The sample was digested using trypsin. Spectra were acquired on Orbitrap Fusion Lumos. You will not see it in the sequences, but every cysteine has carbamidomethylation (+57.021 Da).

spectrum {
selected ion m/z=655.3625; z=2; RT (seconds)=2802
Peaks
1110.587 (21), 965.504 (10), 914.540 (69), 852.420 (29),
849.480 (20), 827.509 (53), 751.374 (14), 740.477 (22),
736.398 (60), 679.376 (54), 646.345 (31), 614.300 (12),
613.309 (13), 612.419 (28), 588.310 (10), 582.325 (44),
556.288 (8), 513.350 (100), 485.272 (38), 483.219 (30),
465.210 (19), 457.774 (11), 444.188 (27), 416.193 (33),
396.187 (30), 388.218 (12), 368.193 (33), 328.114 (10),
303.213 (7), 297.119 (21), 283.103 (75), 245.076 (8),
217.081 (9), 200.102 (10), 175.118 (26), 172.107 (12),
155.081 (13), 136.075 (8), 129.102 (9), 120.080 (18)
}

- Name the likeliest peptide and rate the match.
  1) (pyro)-QGNLSSQVPLKR | high, 99%

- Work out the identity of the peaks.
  [(175.118, "y1"), (303.213, "y2"), (513.350, "y4"), (612.419, "y5"), (740.477, "y6"), (827.509, "y7"), (914.540, "y8"), (457.774, "y8++"), (283.103, "b3"), (396.187, "b4"), (483.219, "b5"), (465.210, "b5-H2O"), (368.193, "a4")]
Likely also present: QAGGFLGPPPPSGK (2+), giving b2 200.102, y4 388.218, y5 485.272, y6 582.325, y7 679.376, y8 736.398, y9 849.480, y12 1110.587